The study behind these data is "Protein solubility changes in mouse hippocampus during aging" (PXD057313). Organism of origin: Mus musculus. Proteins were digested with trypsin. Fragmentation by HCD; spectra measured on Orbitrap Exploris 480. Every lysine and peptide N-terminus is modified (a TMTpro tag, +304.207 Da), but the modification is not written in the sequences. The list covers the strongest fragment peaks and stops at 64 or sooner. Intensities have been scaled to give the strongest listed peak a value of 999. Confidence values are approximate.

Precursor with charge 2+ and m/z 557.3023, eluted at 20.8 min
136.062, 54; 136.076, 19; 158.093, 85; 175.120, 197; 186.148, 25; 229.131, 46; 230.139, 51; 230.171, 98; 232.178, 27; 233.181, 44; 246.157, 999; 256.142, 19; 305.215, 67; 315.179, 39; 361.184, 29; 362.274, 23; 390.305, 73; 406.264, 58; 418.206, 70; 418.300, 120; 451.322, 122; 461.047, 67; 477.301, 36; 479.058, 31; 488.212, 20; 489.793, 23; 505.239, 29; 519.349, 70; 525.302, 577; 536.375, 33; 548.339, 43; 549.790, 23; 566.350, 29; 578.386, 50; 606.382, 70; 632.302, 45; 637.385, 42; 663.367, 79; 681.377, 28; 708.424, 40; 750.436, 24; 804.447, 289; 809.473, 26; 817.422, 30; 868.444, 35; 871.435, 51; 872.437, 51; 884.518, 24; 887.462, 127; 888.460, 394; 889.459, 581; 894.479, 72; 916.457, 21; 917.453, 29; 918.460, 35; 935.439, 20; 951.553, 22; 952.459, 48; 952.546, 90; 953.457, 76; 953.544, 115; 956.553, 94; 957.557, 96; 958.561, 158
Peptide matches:
  ITSM(+15.99)DAR (high)
Chemical formula: C39[13C]7H81N11[15N]2O16S
Calculated mass: 1112.5820 Da
Precursor mass error: +7.2 ppm
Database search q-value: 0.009
Organism: Mus musculus
Measured neutral mass: 1112.590 Da
Assignments:
136.062, 54 (unassigned); 136.076, 19 (unassigned); 158.093, 85 (y1-NH3); 175.120, 197 (y1); 186.148, 25 (unassigned); 229.131, 46 (y2-NH3); 230.139, 51 (unassigned); 230.171, 98 (unassigned); 232.178, 27 (unassigned); 233.181, 44 (unassigned); 246.157, 999 (y2); 256.142, 19 (unassigned); 305.215, 67 (whole tag); 315.179, 39 (unassigned); 361.184, 29 (y3); 362.274, 23 (unassigned); 390.305, 73 (a1); 406.264, 58 (unassigned); 418.206, 70 (unassigned); 418.300, 120 (b1); 451.322, 122 (unassigned); 461.047, 67 (unassigned); 477.301, 36 (unassigned); 479.058, 31 (unassigned); 488.212, 20 (unassigned); 489.793, 23 (unassigned); 505.239, 29 (unassigned); 519.349, 70 (b2); 525.302, 577 (precursor-CH4SO^2); 536.375, 33 (unassigned); 548.339, 43 (unassigned); 549.790, 23 (unassigned); 566.350, 29 (unassigned); 578.386, 50 (a3); 606.382, 70 (b3); 632.302, 45 (y6-CH4SO); 637.385, 42 (unassigned); 663.367, 79 (unassigned); 681.377, 28 (unassigned); 708.424, 40 (unassigned); 750.436, 24 (unassigned); 804.447, 289 (b5-CH4SO); 809.473, 26 (unassigned); 817.422, 30 (unassigned); 868.444, 35 (b5); 871.435, 51 (unassigned); 872.437, 51 (unassigned); 884.518, 24 (unassigned); 887.462, 127 (unassigned); 888.460, 394 (unassigned); 889.459, 581 (unassigned); 894.479, 72 (unassigned); 916.457, 21 (unassigned); 917.453, 29 (unassigned); 918.460, 35 (unassigned); 935.439, 20 (unassigned); 951.553, 22 (unassigned); 952.459, 48 (unassigned); 952.546, 90 (unassigned); 953.457, 76 (unassigned); 953.544, 115 (unassigned); 956.553, 94 (unassigned); 957.557, 96 (unassigned); 958.561, 158 (unassigned)